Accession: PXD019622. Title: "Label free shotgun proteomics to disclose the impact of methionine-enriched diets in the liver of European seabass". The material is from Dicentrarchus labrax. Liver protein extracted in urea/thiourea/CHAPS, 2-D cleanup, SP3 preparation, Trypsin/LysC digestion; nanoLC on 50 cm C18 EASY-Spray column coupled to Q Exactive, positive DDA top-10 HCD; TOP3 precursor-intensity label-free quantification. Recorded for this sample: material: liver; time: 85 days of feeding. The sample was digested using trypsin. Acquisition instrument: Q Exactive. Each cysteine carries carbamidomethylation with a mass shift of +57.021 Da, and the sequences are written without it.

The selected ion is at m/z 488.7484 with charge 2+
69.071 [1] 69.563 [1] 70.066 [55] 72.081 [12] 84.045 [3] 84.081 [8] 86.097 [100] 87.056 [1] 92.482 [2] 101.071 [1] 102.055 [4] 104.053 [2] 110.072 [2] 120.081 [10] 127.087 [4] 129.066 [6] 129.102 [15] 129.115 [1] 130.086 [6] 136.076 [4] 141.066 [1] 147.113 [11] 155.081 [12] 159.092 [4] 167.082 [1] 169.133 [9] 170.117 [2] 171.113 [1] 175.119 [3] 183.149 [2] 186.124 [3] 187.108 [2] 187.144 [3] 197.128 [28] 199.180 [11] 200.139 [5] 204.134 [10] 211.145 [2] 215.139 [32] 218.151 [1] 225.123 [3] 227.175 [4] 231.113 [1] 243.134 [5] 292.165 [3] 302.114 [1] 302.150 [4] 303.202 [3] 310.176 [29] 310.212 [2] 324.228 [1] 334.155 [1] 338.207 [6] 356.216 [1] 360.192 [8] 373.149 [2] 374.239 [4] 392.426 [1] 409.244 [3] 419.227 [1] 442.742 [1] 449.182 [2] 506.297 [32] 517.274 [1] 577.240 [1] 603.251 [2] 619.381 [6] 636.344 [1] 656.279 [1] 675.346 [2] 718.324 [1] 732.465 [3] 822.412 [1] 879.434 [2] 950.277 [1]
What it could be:
#1 PGFWDAVGK | 0.95
Modifications: none | Molecular formula: C47H65N11O12 | Monoisotopic mass: 975.4814 Da | Mass error: +0.8 ppm | Bond coverage: 7 of 8 | Protein match: Acyl-CoA-binding domain-containing protein 5 (ACBD5A, E6ZJB2) | Residues whose order the peaks leave open: W4-D5
Fragment ions:
147.113,y_1 +K
204.134,y_2 +G
303.202,y_3 +V
374.239,y_4 +A
675.346,y_6 +WD
822.412,y_7 +F
879.434,y_8 +G
155.081,b_2 +PG
302.150,b_3 +F
603.251,b_5 +WD
129.102,y_1-H2O
130.086,y_1-NH3
186.124,y_2-H2O
187.108,y_2-NH3
656.279,b_6-H2O
127.087,a_2
373.149,int(WDA)
449.182,int(FWD)
70.066,Imm-P
72.081,Imm-V
84.081,Imm-K-NH3
120.081,Imm-F
159.092,Imm-W